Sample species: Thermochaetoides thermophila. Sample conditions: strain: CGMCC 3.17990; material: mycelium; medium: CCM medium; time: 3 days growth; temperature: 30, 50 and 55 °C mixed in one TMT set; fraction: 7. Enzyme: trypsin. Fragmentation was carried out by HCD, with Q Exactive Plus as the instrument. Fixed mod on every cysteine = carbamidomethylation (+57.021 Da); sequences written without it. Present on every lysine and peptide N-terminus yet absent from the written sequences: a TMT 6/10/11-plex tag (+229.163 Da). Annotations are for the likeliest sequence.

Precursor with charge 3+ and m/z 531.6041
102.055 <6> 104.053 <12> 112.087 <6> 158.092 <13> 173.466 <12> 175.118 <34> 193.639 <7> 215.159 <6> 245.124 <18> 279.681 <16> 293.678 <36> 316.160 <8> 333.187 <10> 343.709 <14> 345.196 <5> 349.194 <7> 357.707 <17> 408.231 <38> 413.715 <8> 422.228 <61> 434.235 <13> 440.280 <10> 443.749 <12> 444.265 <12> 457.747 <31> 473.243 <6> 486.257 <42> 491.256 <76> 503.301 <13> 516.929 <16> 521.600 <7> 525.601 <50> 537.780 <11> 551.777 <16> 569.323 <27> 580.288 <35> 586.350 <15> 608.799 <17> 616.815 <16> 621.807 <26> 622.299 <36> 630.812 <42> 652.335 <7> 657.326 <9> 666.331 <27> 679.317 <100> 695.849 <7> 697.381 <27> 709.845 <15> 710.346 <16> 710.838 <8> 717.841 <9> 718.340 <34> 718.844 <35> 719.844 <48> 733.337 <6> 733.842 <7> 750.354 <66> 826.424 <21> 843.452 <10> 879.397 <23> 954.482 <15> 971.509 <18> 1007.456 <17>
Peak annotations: 679.317: y7; 491.256: y5; 750.354: y8; 422.228: b5^2; 525.601: parent-H2O^3; 630.812: b10^2; 486.257: b7^2; 622.299: y6; 293.678: b3^2; 580.288: b9^2; 175.118: y1; 457.747: b6^2; 569.323: b3-NH3; 666.331: b11^2; 697.381: b4-NH3; 621.807: b10-H2O^2; 879.397: y9; 826.424: b5-NH3; 971.509: b7; 245.124: y2-NH3; 1007.456: y10; 357.707: b4^2; 551.777: b8^2; 710.346: b12^2 13C; 586.350: b3; 954.482: b7-NH3; 709.845: b12^2; 158.092: y1-NH3; 434.235: y4; 104.053: M immonium; 843.452: b5; 440.280: b2-NH3; 333.187: y3; 657.326: b11-H2O^2; 413.715: b5-NH3^2; 316.160: y3-NH3; 193.639: b1^2; 349.194: b4-NH3^2; 102.055: E immonium; 112.087: R-NH3 immonium; 473.243: y5-H2O
Top hit: RAEQEAGMGTASR (confidence 0.99)
Mods: only the fixed ones; Chemical formula: C60[13C]4H110N21[15N]O23S; Calculated mass: 1591.7939 Da; Share of listed intensity explained: 74%; Cleavages seen: 11 of 12; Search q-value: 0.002; Taxon: Chaetomium thermophilum; Precursor neutral mass: 1591.790 Da